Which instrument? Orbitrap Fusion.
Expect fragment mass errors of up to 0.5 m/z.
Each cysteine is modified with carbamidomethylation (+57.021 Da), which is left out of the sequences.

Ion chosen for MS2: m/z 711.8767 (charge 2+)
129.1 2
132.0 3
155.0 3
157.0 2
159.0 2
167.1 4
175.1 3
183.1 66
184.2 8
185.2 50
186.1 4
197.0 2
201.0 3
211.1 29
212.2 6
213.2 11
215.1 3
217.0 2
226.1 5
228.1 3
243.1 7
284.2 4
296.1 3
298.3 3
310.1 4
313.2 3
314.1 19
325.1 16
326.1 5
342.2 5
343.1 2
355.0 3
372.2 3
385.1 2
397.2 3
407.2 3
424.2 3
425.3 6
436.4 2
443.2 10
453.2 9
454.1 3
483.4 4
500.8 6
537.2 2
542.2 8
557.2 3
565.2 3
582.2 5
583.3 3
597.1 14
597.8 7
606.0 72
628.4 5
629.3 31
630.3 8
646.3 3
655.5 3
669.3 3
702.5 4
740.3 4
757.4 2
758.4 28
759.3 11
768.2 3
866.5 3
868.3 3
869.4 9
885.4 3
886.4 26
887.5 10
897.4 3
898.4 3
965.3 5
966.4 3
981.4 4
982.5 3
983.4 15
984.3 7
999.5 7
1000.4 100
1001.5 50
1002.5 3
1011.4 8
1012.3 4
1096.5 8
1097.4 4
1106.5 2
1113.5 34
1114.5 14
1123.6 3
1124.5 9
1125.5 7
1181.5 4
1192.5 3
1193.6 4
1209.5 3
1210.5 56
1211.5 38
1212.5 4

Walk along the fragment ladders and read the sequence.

The precursor at m/z 711.8767, charge 2+, has a neutral mass of 1421.739 Da.

y ions: C-terminus first, starting mass water plus a proton (19.018):
y? 314.1: +295.1 = an open gap
y? 443.2: +129.1 = E
y? 542.2: +99.0 = V
y? 629.3: +87.1 = S
y? 758.4: +129.1 = E
y? 886.4: +128.0 = K/Q
y? 1000.4: +114.0 = N
y? 1113.5: +113.1 = L/I
y? 1210.5: +97.0 = P
From the last y ion to the whole peptide (MH+): 212.2 = possibly D + P, or L/I + V (order not shown)

b series, read from the N-terminus, starting from a proton (1.007):
b2 213.2: +212.2 = possibly D + P, or L/I + V (order not shown)
b3 310.1: +96.9 = P
b5 537.2: +227.1 = possibly A + R, or K/Q + V, or L/I + N (order not shown)

That gives (212.2 Da)PLN(K/Q)ESVE(295.1 Da); these steps do not settle the rest. I and L are not distinguished.

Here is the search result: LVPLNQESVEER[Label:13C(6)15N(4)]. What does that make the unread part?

LV accounts for the 212.2 gap (calc. 212.152).
ER[Label:13C(6)15N(4)] accounts for the 295.1 gap (calc. 295.152).
Peptide mass: 1421.739 Da (calculated).

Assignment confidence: confident
Labelled peaks: 167.1 y1-H2O | 185.2 y1 or a2 | 213.2 b2 | 296.1 y2-H2O | 310.1 b3 | 314.1 y2 | 443.2 y3 | 537.2 b5 | 542.2 y4 | 606.0 y10 2+ | 629.3 y5 | 630.3 y5 M+1 | 740.3 y6-H2O | 758.4 y6 | 759.3 y6 M+1 | 868.3 y7-H2O | 869.4 y7-NH3 | 886.4 y7 | 887.5 y7 M+1 | 983.4 y8-NH3 | 984.3 y8-NH3 M+1 | 1000.4 y8 | 1001.5 y8 M+1 | 1096.5 y9-NH3 | 1097.4 y9-NH3 M+1 | 1113.5 y9 | 1114.5 y9 M+1 | 1192.5 y10-H2O | 1193.6 y10-NH3 | 1210.5 y10 | 1211.5 y10 M+1